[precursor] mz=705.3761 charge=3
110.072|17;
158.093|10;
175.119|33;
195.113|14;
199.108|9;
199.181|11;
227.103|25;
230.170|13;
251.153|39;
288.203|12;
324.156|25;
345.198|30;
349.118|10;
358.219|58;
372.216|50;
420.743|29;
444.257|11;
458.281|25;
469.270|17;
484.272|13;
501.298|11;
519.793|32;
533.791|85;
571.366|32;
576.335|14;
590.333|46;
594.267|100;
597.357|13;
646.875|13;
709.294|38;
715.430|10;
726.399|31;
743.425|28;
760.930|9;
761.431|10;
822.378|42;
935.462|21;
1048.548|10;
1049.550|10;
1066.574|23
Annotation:
- y1 +R, 175.12
- y5, 594.27
- y6 +D, 709.29
- y7 +L, 822.38
- y8 +I, 935.46
- y9 +L, 1048.55
- b1 +(tmt)-D, 345.20
- b2 +R, 501.30
- b2 2+, 251.15
- b4 +LE, 743.43
- b4 2+, 372.22
- b5 2+ +P, 420.74
- b6 2+ +P, 469.27
- b7 +E, 1066.57
- b7 2+, 533.79
- b8 2+ +L, 590.33
- b9 2+ +I, 646.88
- b11 2+ +LD, 760.93
- y1-NH3, 158.09
- b2-NH3, 484.27
- b3-NH3, 597.36
- b4-NH3, 726.40
- b7-NH3, 1049.55
- a4, 715.43
- int. PP, 195.11
- int. EP-CO, 199.11
- int. EP, 227.10
- int. EPP, 324.16
- int. ANM(diox), 349.12
- tag ion, 230.17
- b11 2+ M+1, 761.43
Shortlist:
1. (tmt)-DRLEPPELILDANM(diox)AR: probable, 85%
2. none of these: outside chance, 15%
Modifications: a TMT 6/10/11-plex tag on the N-terminus and dioxidation on M14
Theoretical neutral mass: 2113.1040 Da
Mass error: +1.1 ppm
Intensity explained: 79%
Backbone bonds with an ion: 11 of 15
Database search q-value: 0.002
From protein: Titin (Ttn, A2ASS6)
Residues: 19000-19015
Species: Mus musculus
Neutral mass: 2113.106 Da

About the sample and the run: Organism of origin: Mus musculus. Recorded for this sample: strain: C57BL/6 background; material: tibialis anterior muscle; health: mixed: healthy and Duchenne muscular dystrophy models; time: 80 weeks of age; multiplexed genotypes: wild type, mdx, mdx52 (3 mice each); fraction: IEF fraction 30. Protease for the digest: trypsin. Spectra were acquired by HCD fragmentation; the instrument was Q Exactive.